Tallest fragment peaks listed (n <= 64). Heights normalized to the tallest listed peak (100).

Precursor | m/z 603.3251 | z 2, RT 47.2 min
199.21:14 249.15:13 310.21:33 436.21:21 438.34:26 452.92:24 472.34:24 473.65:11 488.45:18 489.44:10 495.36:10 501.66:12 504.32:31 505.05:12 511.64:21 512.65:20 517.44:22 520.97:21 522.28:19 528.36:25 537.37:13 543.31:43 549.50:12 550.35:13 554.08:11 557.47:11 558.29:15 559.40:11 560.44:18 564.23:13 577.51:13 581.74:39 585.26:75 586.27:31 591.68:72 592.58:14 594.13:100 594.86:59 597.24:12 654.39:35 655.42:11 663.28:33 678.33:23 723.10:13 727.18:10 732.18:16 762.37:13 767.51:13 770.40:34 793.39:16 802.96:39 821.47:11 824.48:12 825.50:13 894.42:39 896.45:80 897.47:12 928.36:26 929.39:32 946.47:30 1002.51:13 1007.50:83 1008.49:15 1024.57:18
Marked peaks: y2 +KY at 310.21; y6 at 678.33; y7 +D at 793.39; y8 +T at 894.42; y9 +L at 1007.50; y9 2+ at 504.32; b2 +VV at 199.21; b5 +LTD at 528.36; b8 +PEA at 825.50; b9 +A at 896.45; b10 +K at 1024.57; y5-NH3 at 564.23; prec-H2O 2+ at 594.13; b9 M+1 at 897.47; y9 M+1 at 1008.49
Likeliest peptide: VVLTDPEAAKY
Estimated confidence: firm, 99%
Mods: none
Elemental formula: C55H88N12O18
Calculated mass: 1204.6340 Da
Precursor error: +1.4 ppm
Share of listed intensity explained: 32%
Bond coverage: 7 of 10
Protein match: Lysosomal acid glucosylceramidase (GBA1, P04062)
Cleavage: one end was not made by the enzyme
Order not fixed by the main ion series: P6-A8

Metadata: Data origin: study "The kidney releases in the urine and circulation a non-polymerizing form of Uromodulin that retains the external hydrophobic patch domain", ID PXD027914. The sample analysed here came from Homo sapiens. The sample: method: Orbitrap Fusion Lumos, chymotrypsin digest, CID. The protease here was chymotrypsin. MS2 fragmentation method: CID. MS2 resolution: low (0.5 m/z tolerance).